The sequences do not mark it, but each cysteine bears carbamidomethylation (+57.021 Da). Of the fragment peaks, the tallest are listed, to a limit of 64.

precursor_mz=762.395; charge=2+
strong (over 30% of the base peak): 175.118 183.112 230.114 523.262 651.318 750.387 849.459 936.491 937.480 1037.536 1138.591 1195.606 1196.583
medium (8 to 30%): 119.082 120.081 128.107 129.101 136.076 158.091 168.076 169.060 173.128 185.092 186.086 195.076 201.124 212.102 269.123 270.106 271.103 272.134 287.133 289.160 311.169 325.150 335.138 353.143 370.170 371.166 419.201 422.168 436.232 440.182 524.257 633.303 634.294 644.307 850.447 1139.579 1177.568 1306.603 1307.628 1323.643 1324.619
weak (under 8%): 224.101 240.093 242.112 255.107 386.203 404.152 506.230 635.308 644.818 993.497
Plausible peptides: {"VTQGTTSVVQSFNR": "99%"}
Formula: C64H106N20O23
Share of listed intensity explained: 66%
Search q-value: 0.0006
Measured neutral mass: 1522.775 Da
Order not shown by the fragments: V1-T2
Labelled peaks: [(175.118, "y1+"), (289.160, "y2+"), (436.232, "y3+"), (523.262, "y4+"), (651.318, "y5+"), (750.387, "y6+"), (849.459, "y7+"), (936.491, "y8+"), (1037.536, "y9+"), (1138.591, "y10+"), (1195.606, "y11+"), (201.124, "b2+"), (386.203, "b4+"), (158.091, "y1-NH3+"), (272.134, "y2-NH3+"), (419.201, "y3-NH3+"), (506.230, "y4-NH3+"), (633.303, "y5-H2O+"), (634.294, "y5-NH3+"), (183.112, "b2-H2O+"), (311.169, "b3-H2O+"), (173.128, "a2+"), (186.086, "int QG"), (212.102, "int TQ-H2O"), (230.114, "int TQ"), (269.123, "int TQG-H2O"), (287.133, "int TQG"), (120.081, "Imm-F")]

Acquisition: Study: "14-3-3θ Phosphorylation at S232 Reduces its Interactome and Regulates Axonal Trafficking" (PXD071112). Biological source: Mus musculus. Experimental condition: material: cerebral cortex; genotype: 14-3-3θ S232D knock-in; sex: male; time: 3 months of age; extract: anti-14-3-3θ immunoprecipitation. The peptides come from proteins digested with trypsin. Acquisition details: instrument LTQ Orbitrap Velos, fragmentation HCD.